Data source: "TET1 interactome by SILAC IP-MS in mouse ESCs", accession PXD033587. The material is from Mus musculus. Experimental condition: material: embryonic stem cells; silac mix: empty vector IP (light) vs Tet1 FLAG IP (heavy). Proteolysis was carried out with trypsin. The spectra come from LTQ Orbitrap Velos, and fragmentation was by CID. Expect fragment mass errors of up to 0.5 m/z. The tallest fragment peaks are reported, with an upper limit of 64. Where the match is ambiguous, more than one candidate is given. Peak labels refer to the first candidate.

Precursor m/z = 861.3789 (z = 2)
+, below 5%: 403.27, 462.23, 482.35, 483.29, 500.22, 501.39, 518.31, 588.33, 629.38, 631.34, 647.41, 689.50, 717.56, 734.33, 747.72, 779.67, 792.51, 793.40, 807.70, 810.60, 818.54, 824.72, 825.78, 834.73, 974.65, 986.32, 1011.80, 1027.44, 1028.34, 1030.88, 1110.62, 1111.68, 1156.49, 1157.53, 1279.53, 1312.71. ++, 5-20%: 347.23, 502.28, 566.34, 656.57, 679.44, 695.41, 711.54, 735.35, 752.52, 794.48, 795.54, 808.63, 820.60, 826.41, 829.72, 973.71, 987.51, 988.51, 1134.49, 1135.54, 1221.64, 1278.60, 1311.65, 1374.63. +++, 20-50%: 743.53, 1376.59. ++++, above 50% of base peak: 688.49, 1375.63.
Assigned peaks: y3+ +AM[+15.9949]R[+10.0083] = 403.27; y4+ +Y = 566.34; y5+ +E = 695.41; y7+ +EY = 987.51; y8+ +F = 1134.49; y9+ +S = 1221.64; y10+ +G = 1278.60; y11+ +P = 1375.63; y11++ = 688.49; y12++ +Q = 752.52; b3+ +FAQ = 347.23; b6+ +PGS = 588.33; b7+ +F = 735.35; b9+ +EY = 1027.44; b10+ +E = 1156.49; y11-H2O++ = 679.44; y12-H2O++ = 743.53; y7+ M+1 = 988.51; b9+ M+1 = 1028.34; y8+ M+1 = 1135.54; b10+ M+1 = 1157.53; y10+ M+1 = 1279.53; y11+ M+1 = 1376.59
Candidates, best first:
  FAQPGSFEYEYAM[+15.9949]R[+10.0083] (0.99)
Mods: oxidation on M13 and a heavy SILAC label on R14 | Chemical formula: C72[13C]6H106N14[15N]4O24S | Theoretical neutral mass: 1720.7431 Da | Precursor error: +0.1 ppm | Matched intensity: 69% | Cleavages seen: 9 of 13 | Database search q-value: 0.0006 | Protein match: Non-POU domain-containing octamer-binding protein (Nono, Q99K48) | Order not shown by the fragments: F1-A2, E8-Y9, A12-R14